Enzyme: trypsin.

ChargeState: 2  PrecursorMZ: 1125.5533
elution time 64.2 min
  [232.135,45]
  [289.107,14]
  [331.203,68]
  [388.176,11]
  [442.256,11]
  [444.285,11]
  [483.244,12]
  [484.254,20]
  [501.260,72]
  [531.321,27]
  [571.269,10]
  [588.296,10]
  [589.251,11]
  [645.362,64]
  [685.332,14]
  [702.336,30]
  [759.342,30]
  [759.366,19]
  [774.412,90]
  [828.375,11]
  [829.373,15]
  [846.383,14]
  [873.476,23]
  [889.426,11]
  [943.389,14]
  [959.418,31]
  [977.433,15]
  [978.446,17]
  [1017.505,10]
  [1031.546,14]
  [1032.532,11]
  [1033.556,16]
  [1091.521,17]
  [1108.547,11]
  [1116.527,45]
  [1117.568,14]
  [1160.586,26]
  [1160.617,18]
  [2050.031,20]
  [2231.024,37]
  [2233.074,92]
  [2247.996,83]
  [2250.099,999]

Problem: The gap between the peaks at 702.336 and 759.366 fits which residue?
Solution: They sit 57.030 apart, and that matches glycine (G) (residue mass 57.021).

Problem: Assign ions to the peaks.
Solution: 2250.099 (prec); 774.412 (y7); 501.260 (b5); 331.203 (y3); 645.362 (y6); 232.135 (y2); 1116.527 (prec-H2O^2+); 959.418 (b10-H2O); 702.336 (b7); 531.321 (y5); 1160.586 (y11); 873.476 (y8); 759.366 (b8); 977.433 (b10); 829.373 (b9-NH3); 846.383 (b9); 289.107 (b3); 1031.546 (y10); 483.244 (b5-H2O); 444.285 (y4); 828.375 (b9-H2O); 388.176 (b4); 571.269 (b6-NH3); 588.296 (b6)

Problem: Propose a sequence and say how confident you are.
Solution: SNSVISNGSMIEGTVENSIVGR
Chance of being right: 0.99
Other candidates: nothing close

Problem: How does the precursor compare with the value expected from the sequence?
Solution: Theory gives m/z 1125.5552; the error is then -1.7 ppm.

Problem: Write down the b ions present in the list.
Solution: b3, b4, b5, b6, b7, b8, b9 and b10.